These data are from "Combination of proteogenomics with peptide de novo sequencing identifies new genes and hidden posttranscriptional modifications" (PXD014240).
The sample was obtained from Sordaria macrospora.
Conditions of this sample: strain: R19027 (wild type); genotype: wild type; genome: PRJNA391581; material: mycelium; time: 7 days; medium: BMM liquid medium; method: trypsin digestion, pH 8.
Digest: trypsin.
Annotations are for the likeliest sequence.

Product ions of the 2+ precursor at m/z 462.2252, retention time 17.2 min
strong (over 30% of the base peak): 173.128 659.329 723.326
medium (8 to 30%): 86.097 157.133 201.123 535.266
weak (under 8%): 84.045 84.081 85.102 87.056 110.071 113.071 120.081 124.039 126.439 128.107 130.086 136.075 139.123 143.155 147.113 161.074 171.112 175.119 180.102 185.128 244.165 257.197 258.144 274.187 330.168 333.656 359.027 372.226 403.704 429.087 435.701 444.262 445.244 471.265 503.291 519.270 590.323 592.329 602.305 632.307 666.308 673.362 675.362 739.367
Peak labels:
m/z 175.119: y(1)
m/z 274.187: y(2)
m/z 535.266: y(4)
m/z 666.308: y(5)
m/z 333.656: y(5)^2
m/z 723.326: y(6)
m/z 201.123: b(2)
m/z 258.144: b(3)
m/z 471.265: y(4)-CH4SO
m/z 602.305: y(5)-CH4SO
m/z 659.329: y(6)-CH4SO
m/z 173.128: a(2)
m/z 171.112: int LG
m/z 86.097: Imm-L/I
m/z 87.056: Imm-N
Best hit: SLGMNM[Oxidation]VR (50%); else SLGM[Oxidation]NMVR (50%)
The site of the modification is ambiguous.
Source protein: Glycoside hydrolase family 2 protein (SMACR_00262, A0A8S9A1G0) | Measured neutral mass: 922.436 Da